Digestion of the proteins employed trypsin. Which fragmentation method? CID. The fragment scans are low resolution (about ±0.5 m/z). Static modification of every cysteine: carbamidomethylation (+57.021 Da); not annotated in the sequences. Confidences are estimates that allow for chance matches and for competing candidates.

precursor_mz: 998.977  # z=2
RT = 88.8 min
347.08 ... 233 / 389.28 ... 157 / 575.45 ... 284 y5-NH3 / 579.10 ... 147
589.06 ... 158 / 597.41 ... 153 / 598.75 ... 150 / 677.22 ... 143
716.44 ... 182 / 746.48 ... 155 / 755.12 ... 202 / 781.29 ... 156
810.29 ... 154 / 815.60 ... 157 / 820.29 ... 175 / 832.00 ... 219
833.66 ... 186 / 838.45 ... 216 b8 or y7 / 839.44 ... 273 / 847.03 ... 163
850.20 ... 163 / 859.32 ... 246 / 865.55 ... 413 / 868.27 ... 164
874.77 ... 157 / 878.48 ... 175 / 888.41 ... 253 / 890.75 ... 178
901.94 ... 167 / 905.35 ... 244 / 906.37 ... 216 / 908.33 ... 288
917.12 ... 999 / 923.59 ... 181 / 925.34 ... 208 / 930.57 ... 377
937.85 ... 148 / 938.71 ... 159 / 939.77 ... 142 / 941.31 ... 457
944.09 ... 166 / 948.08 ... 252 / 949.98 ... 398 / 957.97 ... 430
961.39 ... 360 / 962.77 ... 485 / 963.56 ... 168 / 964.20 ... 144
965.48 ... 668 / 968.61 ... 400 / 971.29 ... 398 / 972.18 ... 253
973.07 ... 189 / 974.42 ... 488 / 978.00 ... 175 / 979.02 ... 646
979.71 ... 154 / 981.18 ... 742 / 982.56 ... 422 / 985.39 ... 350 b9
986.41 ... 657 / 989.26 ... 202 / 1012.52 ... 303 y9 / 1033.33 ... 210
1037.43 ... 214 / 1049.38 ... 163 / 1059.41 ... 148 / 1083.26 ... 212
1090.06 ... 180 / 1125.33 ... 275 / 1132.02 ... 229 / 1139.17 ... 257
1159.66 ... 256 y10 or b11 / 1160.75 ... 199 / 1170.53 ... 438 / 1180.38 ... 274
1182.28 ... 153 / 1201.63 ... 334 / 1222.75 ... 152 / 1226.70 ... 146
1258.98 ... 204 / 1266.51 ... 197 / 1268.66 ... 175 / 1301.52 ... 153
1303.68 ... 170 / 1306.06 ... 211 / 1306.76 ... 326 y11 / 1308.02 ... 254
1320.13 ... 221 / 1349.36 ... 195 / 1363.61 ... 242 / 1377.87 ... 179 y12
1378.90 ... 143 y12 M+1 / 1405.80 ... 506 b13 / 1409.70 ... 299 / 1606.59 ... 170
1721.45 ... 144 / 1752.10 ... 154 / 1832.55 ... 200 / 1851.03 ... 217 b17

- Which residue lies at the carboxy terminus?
  Lysine (K).

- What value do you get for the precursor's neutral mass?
  Mass (neutral) 1995.939 Da, computed as (m/z − 1.00728) × 2.

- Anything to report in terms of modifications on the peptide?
  No modification to report.

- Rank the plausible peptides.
  FAGSQEAFFSSFVNSMIK, very high

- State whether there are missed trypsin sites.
  Missed cleavages: none.